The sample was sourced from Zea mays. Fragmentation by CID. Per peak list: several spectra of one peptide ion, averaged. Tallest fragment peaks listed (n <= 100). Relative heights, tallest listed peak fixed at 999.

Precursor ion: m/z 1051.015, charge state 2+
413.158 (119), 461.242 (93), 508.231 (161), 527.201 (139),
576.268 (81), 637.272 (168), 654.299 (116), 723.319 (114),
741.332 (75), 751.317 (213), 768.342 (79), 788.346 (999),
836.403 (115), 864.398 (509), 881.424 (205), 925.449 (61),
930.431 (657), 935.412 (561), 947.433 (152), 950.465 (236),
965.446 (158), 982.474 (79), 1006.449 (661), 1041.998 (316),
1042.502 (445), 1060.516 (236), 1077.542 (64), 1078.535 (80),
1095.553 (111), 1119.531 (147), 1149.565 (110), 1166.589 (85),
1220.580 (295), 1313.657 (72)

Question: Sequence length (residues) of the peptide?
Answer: 19 amino acid residues.

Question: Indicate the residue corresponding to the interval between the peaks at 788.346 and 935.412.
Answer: The separation is 147.066, consistent with phenylalanine (F) at residue mass 147.068.

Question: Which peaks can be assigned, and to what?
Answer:
413.158 → int PDAE
461.242 → y4
508.231 → b5-NH3
527.201 → int PDAEN
576.268 → y5
637.272 → b6-NH3
654.299 → b6
751.317 → b7-NH3
768.342 → b7
788.346 → y7
864.398 → b8-NH3
881.424 → b8
930.431 → y17²⁺
935.412 → y8
965.446 → b9-NH3
982.474 → b9
1006.449 → y9
1041.998 → prec-H2O²⁺
1042.502 → prec-H2O²⁺ M+1
1077.542 → b10-H2O
1078.535 → b10-NH3
1095.553 → b10
1119.531 → y10
1149.565 → b11-NH3
1166.589 → b11
1220.580 → y11
1313.657 → b12

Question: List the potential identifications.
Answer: {"QLPDAENITIAFPDDGAWK": "99%"}